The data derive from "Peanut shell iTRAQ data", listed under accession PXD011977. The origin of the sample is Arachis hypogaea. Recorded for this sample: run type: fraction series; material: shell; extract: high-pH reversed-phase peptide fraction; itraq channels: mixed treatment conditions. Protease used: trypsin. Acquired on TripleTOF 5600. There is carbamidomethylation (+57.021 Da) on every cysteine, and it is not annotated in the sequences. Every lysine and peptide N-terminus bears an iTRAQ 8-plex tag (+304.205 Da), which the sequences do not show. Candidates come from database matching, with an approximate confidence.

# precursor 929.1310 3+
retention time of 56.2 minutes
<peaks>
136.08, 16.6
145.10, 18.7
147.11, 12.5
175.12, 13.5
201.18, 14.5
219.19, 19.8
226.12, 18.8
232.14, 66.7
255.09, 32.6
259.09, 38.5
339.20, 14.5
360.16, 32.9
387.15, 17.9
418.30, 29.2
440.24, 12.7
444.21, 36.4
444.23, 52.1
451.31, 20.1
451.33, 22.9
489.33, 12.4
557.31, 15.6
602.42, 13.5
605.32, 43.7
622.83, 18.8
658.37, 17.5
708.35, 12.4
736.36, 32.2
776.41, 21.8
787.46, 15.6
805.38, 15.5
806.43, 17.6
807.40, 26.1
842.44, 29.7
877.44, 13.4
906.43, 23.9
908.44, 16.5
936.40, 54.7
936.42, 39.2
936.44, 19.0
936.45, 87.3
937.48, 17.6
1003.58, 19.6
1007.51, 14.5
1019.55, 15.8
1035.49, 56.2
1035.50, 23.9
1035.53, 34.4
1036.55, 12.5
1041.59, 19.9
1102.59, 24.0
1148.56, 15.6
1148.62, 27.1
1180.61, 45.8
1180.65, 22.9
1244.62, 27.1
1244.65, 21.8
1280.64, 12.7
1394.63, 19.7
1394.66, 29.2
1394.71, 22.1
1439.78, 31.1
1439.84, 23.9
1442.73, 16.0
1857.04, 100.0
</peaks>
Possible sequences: {"GNEMAEVLMDFPQLTM[+15.9949]TLPDGR": "confident, 99%"}
Elemental formula: C112[13C]7H193N30[15N]O39S3 | Mass error: +9.8 ppm | Cleavages seen: 13 of 21 | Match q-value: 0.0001 | From protein: V-type proton ATPase catalytic subunit A (Ahy_A04g021649, A0A445DLJ6) | Residues: 367-388 | Protein's organism: Arachis hypogaea | Residues the ladder does not order: G1-E3, L8-D10, P12-L14, M16-T17, P19-D20
Peak annotations:
<peaks>
136.08, 16.6 (unassigned)
145.10, 18.7 (unassigned)
147.11, 12.5 (unassigned)
175.12, 13.5 (y_1+)
201.18, 14.5 (unassigned)
219.19, 19.8 (unassigned)
226.12, 18.8 (unassigned)
232.14, 66.7 (y_2+)
255.09, 32.6 (unassigned)
259.09, 38.5 (unassigned)
339.20, 14.5 (int PQL)
360.16, 32.9 (int LMD)
387.15, 17.9 (unassigned)
418.30, 29.2 (unassigned)
440.24, 12.7 (unassigned)
444.21, 36.4 (y_4+)
444.23, 52.1 (unassigned)
451.31, 20.1 (unassigned)
451.33, 22.9 (unassigned)
489.33, 12.4 (unassigned)
557.31, 15.6 (y_5+)
602.42, 13.5 (unassigned)
605.32, 43.7 (b_3+)
622.83, 18.8 (y_11++)
658.37, 17.5 (unassigned)
708.35, 12.4 (unassigned)
736.36, 32.2 (b_4+)
776.41, 21.8 (unassigned)
787.46, 15.6 (unassigned)
805.38, 15.5 (y_7+)
806.43, 17.6 (unassigned)
807.40, 26.1 (b_5+)
842.44, 29.7 (y_8-CH4SO+)
877.44, 13.4 (unassigned)
906.43, 23.9 (y_8+)
908.44, 16.5 (a_6+)
936.40, 54.7 (unassigned)
936.42, 39.2 (unassigned)
936.44, 19.0 (b_6+)
936.45, 87.3 (unassigned)
937.48, 17.6 (unassigned)
1003.58, 19.6 (unassigned)
1007.51, 14.5 (a_7+)
1019.55, 15.8 (unassigned)
1035.49, 56.2 (unassigned)
1035.50, 23.9 (b_7+)
1035.53, 34.4 (unassigned)
1036.55, 12.5 (unassigned)
1041.59, 19.9 (unassigned)
1102.59, 24.0 (unassigned)
1148.56, 15.6 (unassigned)
1148.62, 27.1 (unassigned)
1180.61, 45.8 (unassigned)
1180.65, 22.9 (unassigned)
1244.62, 27.1 (y_11+)
1244.65, 21.8 (unassigned)
1280.64, 12.7 (unassigned)
1394.63, 19.7 (unassigned)
1394.66, 29.2 (b_10+)
1394.71, 22.1 (unassigned)
1439.78, 31.1 (unassigned)
1439.84, 23.9 (unassigned)
1442.73, 16.0 (y_13-CH4SO+)
1857.04, 100.0 (unassigned)
</peaks>